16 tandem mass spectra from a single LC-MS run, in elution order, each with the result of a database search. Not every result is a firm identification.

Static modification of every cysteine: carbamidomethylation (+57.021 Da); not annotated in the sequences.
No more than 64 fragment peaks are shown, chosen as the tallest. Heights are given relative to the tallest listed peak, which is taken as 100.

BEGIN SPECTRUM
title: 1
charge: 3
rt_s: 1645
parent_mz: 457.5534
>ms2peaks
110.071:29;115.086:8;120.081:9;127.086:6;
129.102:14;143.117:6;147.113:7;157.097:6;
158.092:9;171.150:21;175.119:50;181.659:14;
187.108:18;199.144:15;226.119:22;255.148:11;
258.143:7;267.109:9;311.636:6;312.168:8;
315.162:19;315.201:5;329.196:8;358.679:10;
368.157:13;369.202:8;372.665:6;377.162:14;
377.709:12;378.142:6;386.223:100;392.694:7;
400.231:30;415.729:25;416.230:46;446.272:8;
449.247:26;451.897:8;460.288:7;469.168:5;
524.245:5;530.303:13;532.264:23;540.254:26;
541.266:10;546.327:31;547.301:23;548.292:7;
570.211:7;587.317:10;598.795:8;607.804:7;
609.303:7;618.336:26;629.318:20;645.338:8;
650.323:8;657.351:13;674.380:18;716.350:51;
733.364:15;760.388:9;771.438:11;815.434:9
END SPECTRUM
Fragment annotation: y(1) = 175.119, y(3) = 329.196, y(4) = 400.231, y(5) = 547.301, y(6) = 618.336, y(7) = 733.364, b(2) = 267.109, b(6)^2 = 377.162, y(1)-17 = 158.092, y(2)-17 = 255.148, y(3)-17 = 312.168, b(3)-18 = 378.142, a(3) = 368.157, internal AGP = 226.119, imm(H) = 110.071, imm(F) = 120.081
Peptide candidates:
1. HEENKDAFAGPR [confident]
Measured neutral mass: 1369.638 Da

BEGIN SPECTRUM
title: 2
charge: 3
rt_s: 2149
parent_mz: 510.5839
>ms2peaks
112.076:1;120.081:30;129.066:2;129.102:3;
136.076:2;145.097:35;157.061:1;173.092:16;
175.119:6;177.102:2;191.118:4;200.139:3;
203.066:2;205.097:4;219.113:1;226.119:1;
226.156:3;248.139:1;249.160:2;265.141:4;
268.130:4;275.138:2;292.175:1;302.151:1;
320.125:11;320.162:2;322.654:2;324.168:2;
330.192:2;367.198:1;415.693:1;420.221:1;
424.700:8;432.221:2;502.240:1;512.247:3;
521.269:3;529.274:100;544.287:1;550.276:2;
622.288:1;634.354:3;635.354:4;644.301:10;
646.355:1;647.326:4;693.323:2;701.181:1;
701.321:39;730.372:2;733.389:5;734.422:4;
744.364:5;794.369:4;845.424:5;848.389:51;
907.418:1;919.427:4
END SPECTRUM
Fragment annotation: y(1) = 175.119, y(4) = 550.276, y(5) = 647.326, y(5)^2 = 324.168, y(7) = 845.424, b(2) = 203.066, y(6)-18 = 730.372
Peptide candidates:
1. SDEQPKPTPGW(kyn)QR [tentative]
Measured neutral mass: 1528.730 Da

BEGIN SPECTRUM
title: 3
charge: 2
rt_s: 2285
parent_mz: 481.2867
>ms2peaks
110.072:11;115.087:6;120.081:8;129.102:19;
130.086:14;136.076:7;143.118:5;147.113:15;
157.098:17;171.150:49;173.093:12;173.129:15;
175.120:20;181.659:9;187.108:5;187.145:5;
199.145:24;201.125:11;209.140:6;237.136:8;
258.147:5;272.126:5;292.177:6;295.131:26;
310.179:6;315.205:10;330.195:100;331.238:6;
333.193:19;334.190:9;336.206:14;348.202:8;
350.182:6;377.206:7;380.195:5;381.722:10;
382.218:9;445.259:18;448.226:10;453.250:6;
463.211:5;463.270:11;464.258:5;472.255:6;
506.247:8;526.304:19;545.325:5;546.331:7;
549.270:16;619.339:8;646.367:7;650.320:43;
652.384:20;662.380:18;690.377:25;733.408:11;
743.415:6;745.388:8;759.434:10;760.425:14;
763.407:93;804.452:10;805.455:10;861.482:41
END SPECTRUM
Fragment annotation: y(1) = 147.113, y(3) = 315.205, y(5) = 526.304, y(7)^2 = 381.722, y(8) = 861.482, b(2) = 199.145, b(3) = 336.206, b(6) = 646.367, b(7) = 743.415, y(1)-18 = 129.102, y(1)-17 = 130.086, y(2)-17 = 201.125, y(7)-17 = 745.388, a(2) = 171.150, internal HVP = 334.190, internal PNPA = 380.195, imm(H) = 110.072
Peptide candidates:
1. VVHVPNPAK with an M+1 precursor [confident]
Measured neutral mass: 960.559 Da (M+1 peak)

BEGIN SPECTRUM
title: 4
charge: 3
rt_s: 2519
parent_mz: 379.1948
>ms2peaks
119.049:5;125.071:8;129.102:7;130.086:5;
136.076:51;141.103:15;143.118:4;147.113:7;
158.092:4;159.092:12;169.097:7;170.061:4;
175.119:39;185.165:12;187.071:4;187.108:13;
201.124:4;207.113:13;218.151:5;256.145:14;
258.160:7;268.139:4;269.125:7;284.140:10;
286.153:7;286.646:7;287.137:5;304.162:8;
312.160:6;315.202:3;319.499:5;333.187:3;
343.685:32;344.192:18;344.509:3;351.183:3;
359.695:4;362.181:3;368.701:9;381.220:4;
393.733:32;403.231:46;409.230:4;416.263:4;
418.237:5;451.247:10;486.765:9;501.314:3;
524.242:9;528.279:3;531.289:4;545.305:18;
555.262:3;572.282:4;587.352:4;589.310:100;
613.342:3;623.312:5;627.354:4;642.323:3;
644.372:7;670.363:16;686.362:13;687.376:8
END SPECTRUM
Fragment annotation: no assignments
Peptide candidates: no peptide assigned
Measured neutral mass: 1134.563 Da

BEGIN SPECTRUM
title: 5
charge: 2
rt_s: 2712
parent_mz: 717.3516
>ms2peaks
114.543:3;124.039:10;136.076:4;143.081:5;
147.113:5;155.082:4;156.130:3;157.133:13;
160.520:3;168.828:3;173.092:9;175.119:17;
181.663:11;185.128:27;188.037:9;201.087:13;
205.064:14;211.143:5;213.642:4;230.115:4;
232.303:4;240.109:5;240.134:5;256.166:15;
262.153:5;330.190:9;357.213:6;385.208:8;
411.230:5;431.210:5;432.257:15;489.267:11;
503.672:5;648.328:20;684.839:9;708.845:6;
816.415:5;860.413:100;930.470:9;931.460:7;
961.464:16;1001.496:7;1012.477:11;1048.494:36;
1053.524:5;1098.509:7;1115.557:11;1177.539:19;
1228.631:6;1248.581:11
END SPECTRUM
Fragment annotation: y(1) = 147.113, y(4) = 489.267, y(7) = 816.415, y(8) = 930.470, y(9) = 1001.496, y(10) = 1115.557, y(11) = 1228.631, b(2) = 205.064, y(3)-17 = 357.213, y(10)-17 = 1098.509
Peptide candidates:
1. GM(ox)LNANNNVDNLK with an M+1 precursor [fairly confident]
Measured neutral mass: 1432.689 Da (M+1 peak)

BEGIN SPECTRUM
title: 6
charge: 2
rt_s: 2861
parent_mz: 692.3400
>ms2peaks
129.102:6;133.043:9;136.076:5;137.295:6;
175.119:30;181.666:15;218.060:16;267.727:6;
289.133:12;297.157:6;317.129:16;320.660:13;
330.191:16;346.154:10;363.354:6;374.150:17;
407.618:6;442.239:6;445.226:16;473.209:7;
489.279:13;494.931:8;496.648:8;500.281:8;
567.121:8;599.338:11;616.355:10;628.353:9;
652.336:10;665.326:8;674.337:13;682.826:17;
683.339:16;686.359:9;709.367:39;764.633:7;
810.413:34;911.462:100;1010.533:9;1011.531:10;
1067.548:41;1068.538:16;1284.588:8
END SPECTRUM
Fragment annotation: y(1) = 175.119, y(5) = 489.279, y(6) = 652.336, y(7) = 709.367, y(8) = 810.413, y(9) = 911.462, y(10) = 1010.533, y(11) = 1067.548, y(13) = 1284.588, b(3) = 317.129, b(4) = 374.150, a(2) = 129.102, a(3) = 289.133, a(4) = 346.154, p-18^2 = 683.339, internal GC = 218.060, imm(C(cam)) = 133.043, imm(Y) = 136.076, y(10) 13C = 1011.531
Peptide candidates:
1. VGCGVTTGYGSAVR [confident]
Measured neutral mass: 1382.665 Da

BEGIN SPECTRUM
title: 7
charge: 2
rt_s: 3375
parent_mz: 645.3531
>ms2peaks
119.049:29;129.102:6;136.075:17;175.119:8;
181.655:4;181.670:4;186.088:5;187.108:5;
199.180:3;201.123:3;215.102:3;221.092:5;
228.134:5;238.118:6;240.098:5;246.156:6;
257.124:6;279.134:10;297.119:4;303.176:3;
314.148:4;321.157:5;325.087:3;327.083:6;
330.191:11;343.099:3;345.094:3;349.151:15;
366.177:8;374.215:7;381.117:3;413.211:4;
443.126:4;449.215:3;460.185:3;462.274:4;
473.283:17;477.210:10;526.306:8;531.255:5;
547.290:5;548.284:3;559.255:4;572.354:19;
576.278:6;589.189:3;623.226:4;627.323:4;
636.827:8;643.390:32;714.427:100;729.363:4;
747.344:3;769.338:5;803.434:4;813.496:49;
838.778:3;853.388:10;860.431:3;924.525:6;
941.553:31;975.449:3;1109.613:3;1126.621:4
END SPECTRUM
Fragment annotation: y(1) = 175.119, y(2) = 246.156, y(3) = 374.215, y(4) = 473.283, y(5) = 572.354, y(6) = 643.390, y(7) = 714.427, y(8) = 813.496, y(9) = 941.553, b(2) = 221.092, b(3) = 349.151, b(4) = 477.210, b(5) = 576.278, y(9)-17 = 924.525, y(11)-17 = 1109.613, b(4)-17 = 460.185, b(5)-17 = 559.255, a(3) = 321.157, a(4) = 449.215, a(5) = 548.284, internal GQ = 186.088, internal QV = 228.134, internal QQ = 257.124, internal GQQ = 314.148, imm(Y) = 136.075
Peptide candidates:
1. YGQQVAAVVQAR [confident]
Measured neutral mass: 1288.692 Da

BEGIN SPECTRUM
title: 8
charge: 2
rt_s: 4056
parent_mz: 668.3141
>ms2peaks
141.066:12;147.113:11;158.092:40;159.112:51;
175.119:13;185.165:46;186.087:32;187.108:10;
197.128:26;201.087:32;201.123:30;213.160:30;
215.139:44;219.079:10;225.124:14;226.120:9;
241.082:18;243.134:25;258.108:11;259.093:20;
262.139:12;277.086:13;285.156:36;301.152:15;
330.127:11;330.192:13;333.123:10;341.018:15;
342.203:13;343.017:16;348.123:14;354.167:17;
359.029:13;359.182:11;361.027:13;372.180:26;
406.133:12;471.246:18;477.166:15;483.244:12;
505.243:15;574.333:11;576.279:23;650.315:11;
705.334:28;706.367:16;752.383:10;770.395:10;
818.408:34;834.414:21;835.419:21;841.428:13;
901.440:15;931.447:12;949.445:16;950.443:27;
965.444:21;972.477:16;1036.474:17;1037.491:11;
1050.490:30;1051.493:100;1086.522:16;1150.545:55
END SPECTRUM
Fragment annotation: no assignments
Peptide candidates: no confident match
Measured neutral mass: 1334.614 Da

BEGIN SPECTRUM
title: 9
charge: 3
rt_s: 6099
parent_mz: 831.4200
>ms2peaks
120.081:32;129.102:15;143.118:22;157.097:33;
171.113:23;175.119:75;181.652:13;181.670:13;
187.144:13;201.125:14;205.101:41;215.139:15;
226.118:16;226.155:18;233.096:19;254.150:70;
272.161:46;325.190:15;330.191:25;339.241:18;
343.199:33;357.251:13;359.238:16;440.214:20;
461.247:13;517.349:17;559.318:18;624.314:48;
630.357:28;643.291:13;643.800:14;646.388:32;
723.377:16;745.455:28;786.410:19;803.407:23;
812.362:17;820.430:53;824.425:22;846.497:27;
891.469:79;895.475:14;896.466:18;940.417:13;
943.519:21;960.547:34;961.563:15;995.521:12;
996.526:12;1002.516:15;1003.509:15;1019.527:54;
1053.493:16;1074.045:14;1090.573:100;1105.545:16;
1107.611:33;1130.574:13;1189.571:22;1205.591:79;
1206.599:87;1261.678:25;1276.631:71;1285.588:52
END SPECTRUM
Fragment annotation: no assignments
Peptide candidates: unknown
Measured neutral mass: 2491.238 Da

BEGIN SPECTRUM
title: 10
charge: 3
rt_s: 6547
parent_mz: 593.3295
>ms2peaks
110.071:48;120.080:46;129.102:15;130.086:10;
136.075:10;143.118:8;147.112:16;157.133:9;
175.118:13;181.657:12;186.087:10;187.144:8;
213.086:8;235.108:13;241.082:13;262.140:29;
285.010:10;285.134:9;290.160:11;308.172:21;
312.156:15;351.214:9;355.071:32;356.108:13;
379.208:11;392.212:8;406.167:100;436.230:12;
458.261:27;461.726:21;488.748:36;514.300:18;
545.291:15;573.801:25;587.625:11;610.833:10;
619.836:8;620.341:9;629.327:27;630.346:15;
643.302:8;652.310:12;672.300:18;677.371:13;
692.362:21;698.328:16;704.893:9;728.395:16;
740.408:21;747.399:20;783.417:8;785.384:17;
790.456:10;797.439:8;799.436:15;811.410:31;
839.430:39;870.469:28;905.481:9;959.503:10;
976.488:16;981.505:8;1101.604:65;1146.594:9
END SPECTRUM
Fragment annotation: y(1) = 175.118, y(3) = 436.230, y(7) = 790.456, y(8) = 905.481, y(11)^2 = 619.836, y(13)^2 = 704.893, y(14)^2 = 740.408, b(3) = 186.087, b(8) = 677.371, b(12) = 1101.604, y(11)-18^2 = 610.833, internal GIH = 308.172, internal PVD = 312.156, internal AGIH = 379.208, imm(H) = 110.071, y(11)^2 13C = 620.341
Peptide candidates:
1. GGALAGIHPVDLGALAW(kyn)R [fairly confident]
Measured neutral mass: 1776.967 Da

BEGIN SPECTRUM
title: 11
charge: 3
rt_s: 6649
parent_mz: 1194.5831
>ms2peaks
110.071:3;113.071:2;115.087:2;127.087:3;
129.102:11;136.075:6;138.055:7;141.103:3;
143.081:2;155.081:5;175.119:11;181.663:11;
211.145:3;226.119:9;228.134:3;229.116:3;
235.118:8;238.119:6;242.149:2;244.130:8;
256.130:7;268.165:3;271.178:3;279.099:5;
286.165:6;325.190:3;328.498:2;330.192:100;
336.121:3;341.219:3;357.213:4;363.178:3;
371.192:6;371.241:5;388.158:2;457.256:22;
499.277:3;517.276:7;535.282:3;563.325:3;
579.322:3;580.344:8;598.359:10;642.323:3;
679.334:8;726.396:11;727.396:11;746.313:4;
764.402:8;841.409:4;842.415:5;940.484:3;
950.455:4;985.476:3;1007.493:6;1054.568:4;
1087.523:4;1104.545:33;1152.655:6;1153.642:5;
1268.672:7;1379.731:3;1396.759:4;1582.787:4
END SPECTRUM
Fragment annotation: y(1) = 175.119, y(7) = 764.402, y(9) = 950.455, y(10) = 1007.493, y(11) = 1104.545, b(2) = 143.081, b(4) = 371.192, b(6) = 598.359, y(11)-17 = 1087.523, b(6)-18 = 580.344, b(14)-17^2 = 726.396, a(2) = 115.087, internal VPA = 268.165, internal LNP = 325.190, internal LDK = 357.213, internal PHQ = 363.178, imm(H) = 110.071
Peptide candidates:
1. AALDKVPALNPHQIDDLM(ox)MGCGLPGGESGFNIAR with an M+1 precursor [doubtful]
2. AALDKVPALNPHQIDDLMM(ox)GCGLPGGESGFNIAR with an M+1 precursor [doubtful]
The fragments leave the site open.
Measured neutral mass: 3580.727 Da (M+1 peak)

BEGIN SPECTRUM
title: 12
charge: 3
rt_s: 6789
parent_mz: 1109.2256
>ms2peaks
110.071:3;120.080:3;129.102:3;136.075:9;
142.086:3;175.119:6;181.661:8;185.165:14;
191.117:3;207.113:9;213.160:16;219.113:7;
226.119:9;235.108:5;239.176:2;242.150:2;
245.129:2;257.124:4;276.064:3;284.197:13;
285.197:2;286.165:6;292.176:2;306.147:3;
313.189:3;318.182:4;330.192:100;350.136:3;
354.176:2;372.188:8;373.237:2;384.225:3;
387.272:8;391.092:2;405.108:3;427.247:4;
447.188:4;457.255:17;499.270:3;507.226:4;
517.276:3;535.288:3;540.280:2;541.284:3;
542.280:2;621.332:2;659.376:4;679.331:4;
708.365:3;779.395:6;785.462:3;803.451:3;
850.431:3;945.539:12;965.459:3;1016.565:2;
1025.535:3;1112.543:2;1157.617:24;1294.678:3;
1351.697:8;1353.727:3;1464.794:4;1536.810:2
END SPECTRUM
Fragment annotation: y(1) = 175.119, y(3) = 387.272, y(8) = 945.539, y(10) = 1157.617, y(11) = 1294.678, y(12) = 1351.697, y(13) = 1464.794, y(20)^2 = 1016.565, b(2) = 213.160, b(3) = 284.197, a(2) = 185.165, internal AIG = 242.150, internal ANA = 257.124, internal AYA = 306.147, internal AAIG = 313.189, internal YAD = 350.136, internal DCD = 391.092, internal CDE = 405.108, imm(H) = 110.071, imm(Y) = 136.075
Peptide candidates:
1. LVAYADCDEANAAIGAALALGHPDTQITDVLR with an M+1 precursor [fairly confident]
Measured neutral mass: 3324.655 Da (M+1 peak)

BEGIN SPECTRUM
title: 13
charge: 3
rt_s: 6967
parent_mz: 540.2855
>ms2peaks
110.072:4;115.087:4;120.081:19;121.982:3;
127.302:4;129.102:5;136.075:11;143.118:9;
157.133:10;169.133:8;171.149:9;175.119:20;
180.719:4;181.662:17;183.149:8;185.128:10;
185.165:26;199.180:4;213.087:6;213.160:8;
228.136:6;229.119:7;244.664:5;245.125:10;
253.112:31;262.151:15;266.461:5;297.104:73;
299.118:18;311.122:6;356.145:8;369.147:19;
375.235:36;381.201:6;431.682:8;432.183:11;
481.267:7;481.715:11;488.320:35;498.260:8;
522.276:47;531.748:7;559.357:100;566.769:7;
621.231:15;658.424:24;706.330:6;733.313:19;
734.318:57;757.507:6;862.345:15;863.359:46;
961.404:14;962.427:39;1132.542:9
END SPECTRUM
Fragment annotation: y(1) = 175.119, y(2) = 262.151, y(3) = 375.235, y(4) = 488.320, y(4)^2 = 244.664, y(5) = 559.357, y(6) = 658.424, b(2) = 213.160, b(7) = 733.313, b(8) = 862.345, y(2)-17 = 245.125, a(2) = 185.165
Peptide candidates:
1. VLAAPDLEVVALLSR with an iron(III) ion in place of three protons (+52.911 Da); the site is not settled [fairly confident]
Measured neutral mass: 1617.835 Da

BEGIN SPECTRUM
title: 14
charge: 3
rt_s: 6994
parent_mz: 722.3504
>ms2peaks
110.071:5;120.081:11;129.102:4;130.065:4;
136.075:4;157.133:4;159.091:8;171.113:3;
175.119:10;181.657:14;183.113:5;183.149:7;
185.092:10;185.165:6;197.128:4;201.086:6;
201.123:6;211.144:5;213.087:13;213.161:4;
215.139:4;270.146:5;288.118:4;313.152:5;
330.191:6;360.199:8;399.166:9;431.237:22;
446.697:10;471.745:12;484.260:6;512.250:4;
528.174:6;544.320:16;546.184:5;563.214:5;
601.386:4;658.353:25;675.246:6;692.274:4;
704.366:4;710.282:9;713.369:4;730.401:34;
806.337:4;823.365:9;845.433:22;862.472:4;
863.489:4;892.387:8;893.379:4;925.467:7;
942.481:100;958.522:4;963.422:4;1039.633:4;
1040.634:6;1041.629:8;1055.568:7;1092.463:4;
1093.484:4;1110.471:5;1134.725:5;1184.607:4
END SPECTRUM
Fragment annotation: y(1) = 175.119, y(3) = 360.199, y(4) = 431.237, y(5) = 544.320, y(6) = 730.401, y(7) = 845.433, y(8) = 942.481, y(8)^2 = 471.745, y(9) = 1055.568, y(10) = 1184.607, b(4) = 563.214, b(5) = 710.282, b(6) = 823.365, b(9) = 1110.471, y(6)-17 = 713.369, b(4)-17 = 546.184, b(5)-18 = 692.274, b(6)-17 = 806.337, b(7)-18 = 892.387, b(7)-17 = 893.379, b(8)-18 = 963.422, b(9)-18 = 1092.463, internal LS-18 = 183.113, internal LP-28 = 183.149, internal PD-28 = 185.092, internal AE = 201.086, internal LS = 201.123, internal LP = 211.144, internal PD = 213.087, internal SAE = 288.118, internal PDW = 399.166, internal LPDW = 512.250, imm(F) = 120.081, imm(W) = 159.091
Peptide candidates:
1. QW(diox)DTFLSAELPDWLAANR [fairly confident]
Measured neutral mass: 2164.029 Da

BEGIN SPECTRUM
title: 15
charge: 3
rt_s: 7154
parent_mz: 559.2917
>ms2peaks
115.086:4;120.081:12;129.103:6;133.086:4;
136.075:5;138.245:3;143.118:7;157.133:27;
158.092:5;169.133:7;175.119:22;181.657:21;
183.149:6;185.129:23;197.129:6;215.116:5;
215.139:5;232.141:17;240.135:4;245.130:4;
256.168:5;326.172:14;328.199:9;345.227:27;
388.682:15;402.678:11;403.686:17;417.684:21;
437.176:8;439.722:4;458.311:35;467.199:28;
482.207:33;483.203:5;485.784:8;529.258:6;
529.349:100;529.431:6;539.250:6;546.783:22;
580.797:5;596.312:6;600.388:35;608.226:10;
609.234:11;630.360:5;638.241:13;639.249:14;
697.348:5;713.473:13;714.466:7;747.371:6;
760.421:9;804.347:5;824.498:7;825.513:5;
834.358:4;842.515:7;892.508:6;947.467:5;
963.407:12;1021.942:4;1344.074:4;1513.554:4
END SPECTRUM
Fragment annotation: y(1) = 175.119, y(2) = 232.141, y(3) = 345.227, y(4) = 458.311, y(5) = 529.349, y(6) = 600.388, y(7) = 713.473, y(8) = 842.515, b(2) = 185.129, b(6) = 638.241, b(8) = 834.358, b(9) = 963.407, y(1)-17 = 158.092, y(2)-17 = 215.116, y(3)-17 = 328.199, y(8)-18 = 824.498, a(2) = 157.133, internal VP-28 = 169.133, internal VP = 197.129, internal LAA = 256.168, internal PVE = 326.172
Peptide candidates:
1. LAVSDVPVELAALIGR and an iron(III) ion in place of three protons (+52.911 Da), position not fixed by the fragments [fairly confident]
Measured neutral mass: 1674.853 Da

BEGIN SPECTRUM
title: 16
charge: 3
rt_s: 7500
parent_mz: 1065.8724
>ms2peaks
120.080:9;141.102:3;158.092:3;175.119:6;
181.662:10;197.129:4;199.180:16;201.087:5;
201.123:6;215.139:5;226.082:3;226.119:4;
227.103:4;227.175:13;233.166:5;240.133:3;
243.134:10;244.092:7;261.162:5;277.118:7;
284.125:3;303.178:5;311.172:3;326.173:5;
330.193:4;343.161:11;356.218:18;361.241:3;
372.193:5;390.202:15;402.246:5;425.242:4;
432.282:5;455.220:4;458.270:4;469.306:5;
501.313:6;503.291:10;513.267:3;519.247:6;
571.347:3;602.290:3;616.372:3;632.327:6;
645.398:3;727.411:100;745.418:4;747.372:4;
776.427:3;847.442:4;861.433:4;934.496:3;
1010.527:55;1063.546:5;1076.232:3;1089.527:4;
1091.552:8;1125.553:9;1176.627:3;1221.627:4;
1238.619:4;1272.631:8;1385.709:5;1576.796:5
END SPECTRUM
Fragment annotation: y(3) = 361.241, y(4) = 432.282, y(6) = 645.398, y(7) = 776.427, y(9) = 934.496, y(10) = 1063.546, y(11) = 1176.627, y(12)^2 = 632.327, b(2) = 244.092, b(3) = 343.161, b(5) = 513.267, b(10) = 1089.527, b(2)-18 = 226.082
Peptide candidates:
1. NEVLGGQYLDIVAEASAAESIESAMNVATLK with an M+2 precursor [fairly confident]
Measured neutral mass: 3194.595 Da (M+2 peak)

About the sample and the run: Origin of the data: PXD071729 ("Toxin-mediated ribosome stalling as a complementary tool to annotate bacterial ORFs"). Biological source: Mycobacterium tuberculosis H37Rv. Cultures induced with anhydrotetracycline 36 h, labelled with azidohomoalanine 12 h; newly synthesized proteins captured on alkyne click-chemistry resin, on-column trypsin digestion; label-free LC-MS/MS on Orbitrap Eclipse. The digestion used trypsin. The measurements were made on Orbitrap Eclipse.